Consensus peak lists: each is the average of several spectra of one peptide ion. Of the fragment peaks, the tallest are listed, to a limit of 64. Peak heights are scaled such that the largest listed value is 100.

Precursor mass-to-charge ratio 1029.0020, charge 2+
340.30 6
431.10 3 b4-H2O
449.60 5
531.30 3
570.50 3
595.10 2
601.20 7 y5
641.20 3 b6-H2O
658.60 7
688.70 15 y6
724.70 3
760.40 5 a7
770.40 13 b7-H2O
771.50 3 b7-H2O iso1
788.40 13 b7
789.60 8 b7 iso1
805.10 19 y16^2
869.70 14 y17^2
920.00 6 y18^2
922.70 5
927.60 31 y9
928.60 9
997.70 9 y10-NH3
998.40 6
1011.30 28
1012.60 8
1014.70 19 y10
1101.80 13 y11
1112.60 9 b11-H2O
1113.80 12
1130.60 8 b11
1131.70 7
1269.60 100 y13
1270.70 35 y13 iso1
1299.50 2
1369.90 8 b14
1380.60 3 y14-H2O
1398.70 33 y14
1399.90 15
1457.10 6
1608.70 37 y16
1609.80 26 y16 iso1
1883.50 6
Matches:
1. M[+15.9949]ATEPIEPASSPAASNQAIR (99%)
Elemental formula: C85H141N25O32S; Calculated mass: 2055.9895 Da; Explained intensity: 77%; From protein: Probable chromatin modification-related protein eaf7 (eaf7, O42924); Position in protein: 243-262; Organism: Schizosaccharomyces pombe; Order not shown by the fragments: M1-A2, P5-I6, P8-A9, P12-A14, N16-R20

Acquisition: The specimen is from Schizosaccharomyces pombe. Which fragmentation method? CID. The fragment scans are low resolution (about ±0.5 m/z).